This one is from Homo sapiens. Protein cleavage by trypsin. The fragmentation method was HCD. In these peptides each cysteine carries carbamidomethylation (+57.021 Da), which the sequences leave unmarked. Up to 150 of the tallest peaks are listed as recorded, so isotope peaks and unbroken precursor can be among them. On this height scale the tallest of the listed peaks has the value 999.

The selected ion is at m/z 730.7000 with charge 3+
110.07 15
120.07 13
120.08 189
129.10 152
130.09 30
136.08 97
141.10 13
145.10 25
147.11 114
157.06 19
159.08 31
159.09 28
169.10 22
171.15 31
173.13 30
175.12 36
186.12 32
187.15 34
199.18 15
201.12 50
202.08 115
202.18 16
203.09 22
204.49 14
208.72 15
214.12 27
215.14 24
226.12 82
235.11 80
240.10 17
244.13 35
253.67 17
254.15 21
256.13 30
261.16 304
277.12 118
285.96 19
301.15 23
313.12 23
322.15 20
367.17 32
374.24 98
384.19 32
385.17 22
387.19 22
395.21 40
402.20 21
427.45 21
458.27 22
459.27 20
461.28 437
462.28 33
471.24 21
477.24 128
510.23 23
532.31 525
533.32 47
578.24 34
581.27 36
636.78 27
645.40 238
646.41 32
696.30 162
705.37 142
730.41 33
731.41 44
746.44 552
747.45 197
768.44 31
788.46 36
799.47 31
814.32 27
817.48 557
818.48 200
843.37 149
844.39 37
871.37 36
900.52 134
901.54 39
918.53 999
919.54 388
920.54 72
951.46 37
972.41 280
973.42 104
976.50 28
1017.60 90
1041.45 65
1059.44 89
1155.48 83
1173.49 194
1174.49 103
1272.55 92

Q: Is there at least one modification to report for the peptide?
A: None.

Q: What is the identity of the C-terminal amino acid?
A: K = lysine.

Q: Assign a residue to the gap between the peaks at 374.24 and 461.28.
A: With a residue mass of 87.03, serine (S) matches the gap of 87.04.

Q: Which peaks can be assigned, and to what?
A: y9+ 918.53, y8+ 817.48, y7+ 746.44, y5+ 532.31, y4+ 461.28, y9+ isotope 919.54, y2+ 261.16, b9+ 972.41, y6+ 645.40, y8+ isotope 818.48, y7+ isotope 747.45, b11+ 1173.49, imm(F) 120.08, b7+ 696.30, y1-H2O+ 129.10, b8+ 843.37, y9-H2O+ 900.52, int(FE) 277.12, int(SN) 202.08, y1+ 147.11, b9+ isotope 973.42, b11+ isotope 1174.49, y3+ 374.24, b12+ 1272.55, y10+ 1017.60, b10+ 1059.44, b11-H2O+ 1155.48, y9+ 2nd isotope 920.54, int(VT) 201.12, y5+ isotope 533.32, b4+ 395.21, b6+ 581.27, y2-NH3+ 244.13, b11-H2O++ 578.24, int(TL-CO) 187.15, y4+ isotope 462.28, int(NV-CO) 186.12, y8-H2O+ 799.47, b2+ 159.08, int(VT-CO) 173.13, y1-NH3+ 130.09, int(NV) 214.12, b12++ 636.78, int(TL) 215.14, int(SNV) 301.15, b5+ 510.23, int(SN) isotope 203.09, imm(H) 110.07

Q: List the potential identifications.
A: TGVHDADFESNVTATLASINK (0.99)

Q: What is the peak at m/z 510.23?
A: The signal at m/z 510.23 is annotated b5+: the first 5 residues (TGVHD), charge 1+.

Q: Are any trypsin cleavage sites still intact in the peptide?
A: No missed sites.

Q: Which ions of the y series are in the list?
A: y1, y2, y3, y4, y5, y6, y7, y8, y9 and y10.